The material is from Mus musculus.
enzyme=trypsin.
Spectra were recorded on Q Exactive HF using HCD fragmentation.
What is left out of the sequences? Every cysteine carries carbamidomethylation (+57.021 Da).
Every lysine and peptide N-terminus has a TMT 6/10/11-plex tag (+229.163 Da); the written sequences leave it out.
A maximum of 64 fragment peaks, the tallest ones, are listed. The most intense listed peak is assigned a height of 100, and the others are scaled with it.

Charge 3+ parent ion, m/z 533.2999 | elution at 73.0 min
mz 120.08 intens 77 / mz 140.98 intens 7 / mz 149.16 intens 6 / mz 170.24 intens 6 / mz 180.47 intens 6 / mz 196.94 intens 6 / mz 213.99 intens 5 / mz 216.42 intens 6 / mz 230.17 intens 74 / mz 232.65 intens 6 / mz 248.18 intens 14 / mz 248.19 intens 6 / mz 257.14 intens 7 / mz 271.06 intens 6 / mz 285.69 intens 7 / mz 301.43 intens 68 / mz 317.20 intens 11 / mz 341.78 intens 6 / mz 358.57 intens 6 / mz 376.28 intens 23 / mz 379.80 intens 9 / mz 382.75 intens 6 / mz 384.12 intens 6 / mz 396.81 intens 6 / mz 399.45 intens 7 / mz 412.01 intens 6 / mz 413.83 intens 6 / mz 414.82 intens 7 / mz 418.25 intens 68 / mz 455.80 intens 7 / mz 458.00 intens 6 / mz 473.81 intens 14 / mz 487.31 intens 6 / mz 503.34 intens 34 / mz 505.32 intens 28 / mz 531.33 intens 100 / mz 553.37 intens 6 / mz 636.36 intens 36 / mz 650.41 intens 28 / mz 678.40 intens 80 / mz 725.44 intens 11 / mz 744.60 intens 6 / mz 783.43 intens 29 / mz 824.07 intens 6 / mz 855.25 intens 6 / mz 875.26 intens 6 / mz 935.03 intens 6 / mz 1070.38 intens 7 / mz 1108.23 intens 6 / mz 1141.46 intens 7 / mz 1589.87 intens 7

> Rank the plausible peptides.
STLFHFMEK, probability 0.99

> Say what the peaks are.
b3 531.33
b4 678.40
imm(F) 120.08
tag ion 230.17
b2 418.25
y3 636.36
a3 503.34
y4 783.43
y2 505.32
a4 650.41
y1 376.28
b1 317.20
y2-H2O 487.31

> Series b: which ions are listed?
b1, b2, b3 and b4.

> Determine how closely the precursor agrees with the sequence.
+2.4 ppm, based on a calculated m/z of 533.2986.